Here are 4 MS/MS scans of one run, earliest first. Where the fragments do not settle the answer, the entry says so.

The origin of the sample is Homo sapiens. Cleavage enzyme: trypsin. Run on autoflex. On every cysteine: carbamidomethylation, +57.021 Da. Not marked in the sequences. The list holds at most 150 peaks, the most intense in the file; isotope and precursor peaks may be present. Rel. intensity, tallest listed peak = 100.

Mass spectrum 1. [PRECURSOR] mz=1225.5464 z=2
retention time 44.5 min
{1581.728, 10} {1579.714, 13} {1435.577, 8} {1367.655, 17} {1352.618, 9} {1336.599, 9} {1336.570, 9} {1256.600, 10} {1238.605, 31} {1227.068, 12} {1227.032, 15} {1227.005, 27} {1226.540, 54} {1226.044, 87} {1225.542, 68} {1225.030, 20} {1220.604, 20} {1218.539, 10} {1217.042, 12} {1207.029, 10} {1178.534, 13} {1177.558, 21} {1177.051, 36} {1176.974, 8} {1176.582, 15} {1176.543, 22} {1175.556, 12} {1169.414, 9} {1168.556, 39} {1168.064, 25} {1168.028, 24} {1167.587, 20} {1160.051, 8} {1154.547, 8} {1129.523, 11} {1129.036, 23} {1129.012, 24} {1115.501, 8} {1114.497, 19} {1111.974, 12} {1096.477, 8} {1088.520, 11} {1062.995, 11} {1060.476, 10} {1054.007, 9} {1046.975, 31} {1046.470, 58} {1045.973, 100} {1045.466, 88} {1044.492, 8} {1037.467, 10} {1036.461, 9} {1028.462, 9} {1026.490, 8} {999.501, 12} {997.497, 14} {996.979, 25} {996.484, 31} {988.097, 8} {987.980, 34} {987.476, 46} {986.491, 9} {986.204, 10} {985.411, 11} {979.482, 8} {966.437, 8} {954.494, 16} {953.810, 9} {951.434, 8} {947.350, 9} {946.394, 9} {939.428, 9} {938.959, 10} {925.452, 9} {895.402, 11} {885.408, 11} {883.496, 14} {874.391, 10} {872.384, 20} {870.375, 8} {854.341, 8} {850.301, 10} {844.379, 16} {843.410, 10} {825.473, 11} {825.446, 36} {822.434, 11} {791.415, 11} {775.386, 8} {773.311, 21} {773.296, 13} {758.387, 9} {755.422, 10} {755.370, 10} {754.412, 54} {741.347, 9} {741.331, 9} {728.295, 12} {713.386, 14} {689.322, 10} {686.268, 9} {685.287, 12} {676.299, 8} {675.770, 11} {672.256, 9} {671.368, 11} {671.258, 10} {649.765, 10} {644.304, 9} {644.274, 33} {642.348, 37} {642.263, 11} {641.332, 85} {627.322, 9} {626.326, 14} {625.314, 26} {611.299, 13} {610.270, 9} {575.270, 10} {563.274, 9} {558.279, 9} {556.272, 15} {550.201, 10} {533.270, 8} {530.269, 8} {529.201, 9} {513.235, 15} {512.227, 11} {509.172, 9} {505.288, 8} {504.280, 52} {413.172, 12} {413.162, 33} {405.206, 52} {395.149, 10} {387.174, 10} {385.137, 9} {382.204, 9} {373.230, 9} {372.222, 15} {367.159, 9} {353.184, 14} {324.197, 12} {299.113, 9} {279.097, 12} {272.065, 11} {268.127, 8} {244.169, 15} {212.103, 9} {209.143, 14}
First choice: GTAMPGEEVLESS[+79.9663]QEALHVTER
Confidence: moderate, 70%
Alternative assignments: GTAMPGEEVLES[+79.9663]SQEALHVTER (very low, 30%)
Peak assignments (best match): 1045.973 -> y18++ isotope | 1045.466 -> y18++ | 1226.044 -> prec++ isotope | 641.332 -> y5 | 1225.542 -> prec++ | 1046.470 -> y18++ 2nd isotope | 1226.540 -> prec++ 2nd isotope | 754.412 -> y6 | 504.280 -> y4 | 405.206 -> y3 | 825.446 -> y7 | 1177.051 -> prec-H3PO4++ isotope | 413.162 -> internal-PGEE | 644.274 -> b7 | 996.484 -> y18-H3PO4++ | 1238.605 -> y11-H3PO4 | 1046.975 -> y18++ 3rd isotope | 625.314 -> internal-PGEEVL | 996.979 -> y18-H3PO4++ isotope | 1176.543 -> prec-H3PO4++ | 773.311 -> b8 | 1177.558 -> prec-H3PO4++ 2nd isotope | 872.384 -> b9 | 1114.497 -> b11 | 1367.655 -> y12-H3PO4 | 844.379 -> a9 | 954.494 -> y8 | 1227.032 -> prec++ 3rd isotope | 1217.042 -> prec-NH3++ | 895.402 -> y15-NH3++ | 1336.599 -> y11 | 1036.461 -> y18-H2O++ | 212.103 -> b3-H2O | 1096.477 -> b11-H2O | 1115.501 -> b11 isotope

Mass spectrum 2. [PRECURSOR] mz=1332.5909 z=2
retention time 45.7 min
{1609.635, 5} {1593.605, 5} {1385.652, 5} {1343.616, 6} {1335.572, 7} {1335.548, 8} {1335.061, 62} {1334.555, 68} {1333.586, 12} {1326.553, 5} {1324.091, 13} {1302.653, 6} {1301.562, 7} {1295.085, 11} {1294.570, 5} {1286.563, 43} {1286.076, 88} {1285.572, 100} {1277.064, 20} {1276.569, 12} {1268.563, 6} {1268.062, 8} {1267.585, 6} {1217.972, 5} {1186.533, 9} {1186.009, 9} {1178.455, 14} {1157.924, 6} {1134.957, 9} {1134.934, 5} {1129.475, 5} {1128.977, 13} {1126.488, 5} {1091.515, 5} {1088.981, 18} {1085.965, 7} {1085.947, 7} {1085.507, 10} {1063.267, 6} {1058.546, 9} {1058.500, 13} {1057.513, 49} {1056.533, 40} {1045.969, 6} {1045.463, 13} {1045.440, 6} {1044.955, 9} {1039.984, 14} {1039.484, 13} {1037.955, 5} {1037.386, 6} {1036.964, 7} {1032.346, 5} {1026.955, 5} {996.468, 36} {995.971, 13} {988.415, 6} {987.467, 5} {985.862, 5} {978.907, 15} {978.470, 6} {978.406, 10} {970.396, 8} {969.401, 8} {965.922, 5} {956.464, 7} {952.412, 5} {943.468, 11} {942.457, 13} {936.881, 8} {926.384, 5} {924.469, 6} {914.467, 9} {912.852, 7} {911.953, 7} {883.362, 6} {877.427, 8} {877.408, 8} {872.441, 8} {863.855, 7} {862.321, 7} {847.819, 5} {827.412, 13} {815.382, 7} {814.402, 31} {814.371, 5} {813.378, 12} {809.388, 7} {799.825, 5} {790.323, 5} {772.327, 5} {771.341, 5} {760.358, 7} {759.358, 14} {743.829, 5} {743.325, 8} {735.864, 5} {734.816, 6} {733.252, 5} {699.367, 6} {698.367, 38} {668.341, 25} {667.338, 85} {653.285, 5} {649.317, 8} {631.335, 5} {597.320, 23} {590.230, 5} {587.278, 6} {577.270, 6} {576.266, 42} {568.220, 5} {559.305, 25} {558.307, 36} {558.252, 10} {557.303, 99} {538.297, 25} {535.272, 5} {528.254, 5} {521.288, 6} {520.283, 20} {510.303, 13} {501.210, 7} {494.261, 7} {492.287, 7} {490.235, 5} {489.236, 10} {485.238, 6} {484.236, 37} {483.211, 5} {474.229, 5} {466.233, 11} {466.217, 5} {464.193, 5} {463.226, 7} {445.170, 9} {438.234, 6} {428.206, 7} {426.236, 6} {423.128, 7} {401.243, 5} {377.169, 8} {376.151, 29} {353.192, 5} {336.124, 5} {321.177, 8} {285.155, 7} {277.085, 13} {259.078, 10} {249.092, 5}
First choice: M[+15.9949]EVLSPAS[+79.9663]PGGLSDGNPSLSDPSTPR
Confidence: low, 55%
Alternative assignments: M[+15.9949]EVLSPASPGGLS[+79.9663]DGNPSLSDPSTPR (very low, 30%)
Peak assignments (best match): 557.303 -> y5 | 576.266 -> b5 | 1056.533 -> y10 | 558.307 -> y5 isotope | 376.151 -> b3 | 559.305 -> y5 2nd isotope | 1039.984 -> y22-H3PO4++ isotope | 759.358 -> y7 | 942.457 -> y9-NH3 | 995.971 -> y21-H3PO4++ | 1045.463 -> y21++ isotope | 1039.484 -> y22-H3PO4++ | 277.085 -> b2 | 1324.091 -> prec-NH3++ | 813.378 -> b8-H3PO4 | 943.468 -> y9-NH3 isotope | 558.252 -> b5-H2O | 489.236 -> b4 | 259.078 -> b2-H2O | 1044.955 -> y21++ | 877.427 -> y18++ | 872.441 -> y8 | 423.128 -> internal-SPAS[+79.9663] | 760.358 -> y7 isotope | 577.270 -> b5 isotope | 1045.969 -> y21++ 2nd isotope | 249.092 -> a2 | 952.412 -> y19-NH3++ | 490.235 -> b4 isotope

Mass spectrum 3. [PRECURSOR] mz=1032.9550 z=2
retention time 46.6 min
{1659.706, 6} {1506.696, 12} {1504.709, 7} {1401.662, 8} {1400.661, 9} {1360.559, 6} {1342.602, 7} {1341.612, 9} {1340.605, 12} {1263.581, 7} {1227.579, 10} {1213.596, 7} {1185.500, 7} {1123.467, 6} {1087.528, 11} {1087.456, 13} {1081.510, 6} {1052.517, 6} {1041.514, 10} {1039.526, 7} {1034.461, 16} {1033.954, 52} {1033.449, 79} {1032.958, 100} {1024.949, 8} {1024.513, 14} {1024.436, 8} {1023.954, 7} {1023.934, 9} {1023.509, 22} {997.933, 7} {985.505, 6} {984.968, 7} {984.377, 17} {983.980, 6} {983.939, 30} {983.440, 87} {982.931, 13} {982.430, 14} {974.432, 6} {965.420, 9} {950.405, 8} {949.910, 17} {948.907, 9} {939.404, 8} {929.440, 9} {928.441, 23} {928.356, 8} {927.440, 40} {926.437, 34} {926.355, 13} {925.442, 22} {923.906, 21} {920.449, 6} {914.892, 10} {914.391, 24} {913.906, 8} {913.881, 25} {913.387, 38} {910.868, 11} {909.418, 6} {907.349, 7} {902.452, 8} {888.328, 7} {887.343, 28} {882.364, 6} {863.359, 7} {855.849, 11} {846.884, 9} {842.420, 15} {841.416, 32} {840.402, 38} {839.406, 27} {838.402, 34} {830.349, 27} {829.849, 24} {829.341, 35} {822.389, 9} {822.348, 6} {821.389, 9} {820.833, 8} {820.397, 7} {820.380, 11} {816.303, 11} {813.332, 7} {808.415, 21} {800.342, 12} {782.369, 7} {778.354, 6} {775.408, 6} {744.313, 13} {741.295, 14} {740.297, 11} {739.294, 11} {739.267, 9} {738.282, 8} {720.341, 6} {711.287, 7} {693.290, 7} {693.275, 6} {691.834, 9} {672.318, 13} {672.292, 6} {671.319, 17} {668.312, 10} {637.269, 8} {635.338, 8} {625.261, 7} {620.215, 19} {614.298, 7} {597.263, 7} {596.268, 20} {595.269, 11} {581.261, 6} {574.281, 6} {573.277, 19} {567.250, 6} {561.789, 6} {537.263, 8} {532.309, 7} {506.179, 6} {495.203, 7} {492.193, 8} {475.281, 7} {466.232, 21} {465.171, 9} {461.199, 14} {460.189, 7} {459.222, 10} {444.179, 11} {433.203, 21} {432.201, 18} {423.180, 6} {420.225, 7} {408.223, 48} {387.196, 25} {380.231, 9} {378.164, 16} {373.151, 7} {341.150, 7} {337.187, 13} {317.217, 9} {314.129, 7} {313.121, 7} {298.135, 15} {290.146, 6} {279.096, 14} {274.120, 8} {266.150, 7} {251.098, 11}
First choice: APAPAPAESGESLAY[+79.9663]WPDR
Confidence: very high, 99%
Modifications: phosphorylation on Y15
Peak assignments: 1032.958 -> prec++ | 408.223 -> b5 | 913.387 -> y16++ | 829.341 -> y14++ | 887.343 -> y6 | 830.349 -> y14++ 2nd isotope | 387.196 -> y3 | 913.881 -> y16++ isotope | 829.849 -> y14++ isotope | 914.391 -> y16++ 2nd isotope | 573.277 -> y4 | 1087.456 -> y8 | 337.187 -> b4 | 855.849 -> y15-H2O++ | 816.303 -> y5 | 914.892 -> y16++ 3rd isotope | 948.907 -> y17++ | 820.833 -> y14-NH3++ | 637.269 -> y10++ | 1023.954 -> prec-H2O++ | 266.150 -> internal-PAP | 1360.559 -> y11 | 290.146 -> y2 | 574.281 -> y4 isotope

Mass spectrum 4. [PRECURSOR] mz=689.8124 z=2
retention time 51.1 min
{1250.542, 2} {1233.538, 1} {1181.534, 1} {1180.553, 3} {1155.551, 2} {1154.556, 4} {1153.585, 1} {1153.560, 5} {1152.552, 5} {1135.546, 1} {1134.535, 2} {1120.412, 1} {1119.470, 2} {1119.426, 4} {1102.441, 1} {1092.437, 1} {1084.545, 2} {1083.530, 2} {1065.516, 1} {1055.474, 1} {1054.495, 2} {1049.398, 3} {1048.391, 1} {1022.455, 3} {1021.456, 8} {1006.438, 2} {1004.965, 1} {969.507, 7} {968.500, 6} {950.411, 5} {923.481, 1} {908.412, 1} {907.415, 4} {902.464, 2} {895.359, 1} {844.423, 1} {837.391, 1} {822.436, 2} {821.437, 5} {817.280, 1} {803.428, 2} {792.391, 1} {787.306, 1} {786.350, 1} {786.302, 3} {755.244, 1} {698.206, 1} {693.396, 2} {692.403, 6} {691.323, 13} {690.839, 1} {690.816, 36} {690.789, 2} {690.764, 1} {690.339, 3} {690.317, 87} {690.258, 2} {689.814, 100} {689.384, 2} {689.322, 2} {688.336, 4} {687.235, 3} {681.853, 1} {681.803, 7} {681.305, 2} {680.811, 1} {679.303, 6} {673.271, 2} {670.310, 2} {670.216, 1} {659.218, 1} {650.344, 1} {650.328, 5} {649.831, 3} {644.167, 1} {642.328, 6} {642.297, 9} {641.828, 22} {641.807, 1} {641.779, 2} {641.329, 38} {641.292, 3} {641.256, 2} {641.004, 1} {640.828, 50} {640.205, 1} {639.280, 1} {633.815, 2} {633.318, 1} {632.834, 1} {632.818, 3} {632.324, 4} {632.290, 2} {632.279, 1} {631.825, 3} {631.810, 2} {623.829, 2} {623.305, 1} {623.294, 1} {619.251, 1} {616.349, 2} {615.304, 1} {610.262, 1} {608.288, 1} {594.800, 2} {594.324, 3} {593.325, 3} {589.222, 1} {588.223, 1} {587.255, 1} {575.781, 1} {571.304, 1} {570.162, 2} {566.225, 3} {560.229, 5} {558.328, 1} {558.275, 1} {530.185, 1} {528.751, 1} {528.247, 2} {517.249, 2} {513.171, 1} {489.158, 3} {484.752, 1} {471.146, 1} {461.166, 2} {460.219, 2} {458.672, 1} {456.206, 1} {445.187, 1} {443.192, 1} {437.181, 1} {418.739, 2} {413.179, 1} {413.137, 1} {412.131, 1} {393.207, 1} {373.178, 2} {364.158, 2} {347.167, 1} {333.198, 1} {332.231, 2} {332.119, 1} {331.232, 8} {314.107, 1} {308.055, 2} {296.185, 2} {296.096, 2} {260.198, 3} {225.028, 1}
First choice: KS[+79.9663]DFEVFDALK
Confidence: very high, 99%
Modifications: phosphorylation on S2
Peak assignments: 689.814 -> prec++ | 690.317 -> prec++ isotope | 640.828 -> prec-H3PO4++ | 1021.456 -> b9-H3PO4 | 331.232 -> y3 | 969.507 -> y8 isotope | 968.500 -> y8 | 692.403 -> y6 | 821.437 -> y7 | 950.411 -> b8-H3PO4 | 1152.552 -> y10-H3PO4 | 560.229 -> b9++ | 1153.560 -> y10-H3PO4 isotope | 1154.556 -> y10-H3PO4 2nd isotope | 1119.426 -> b9 | 593.325 -> y5 | 687.235 -> b5 | 786.302 -> b6 | 260.198 -> y2 | 1022.455 -> b9-H3PO4 isotope | 594.324 -> y5 isotope | 822.436 -> y7 isotope | 1134.535 -> b10-H3PO4 | 1083.530 -> y9 | 1250.542 -> y10 | 296.096 -> b2 | 1155.551 -> y10-H3PO4 3rd isotope | 681.305 -> prec-NH3++ | 460.219 -> b4-H3PO4 | 803.428 -> y7-H2O | 484.752 -> y8++ | 670.216 -> b5-NH3 | 458.672 -> b7-NH3++ | 680.811 -> prec-H2O++ | 1135.546 -> b10-H3PO4 isotope | 1065.516 -> y9-H2O | 1048.391 -> b8 | 787.306 -> b6 isotope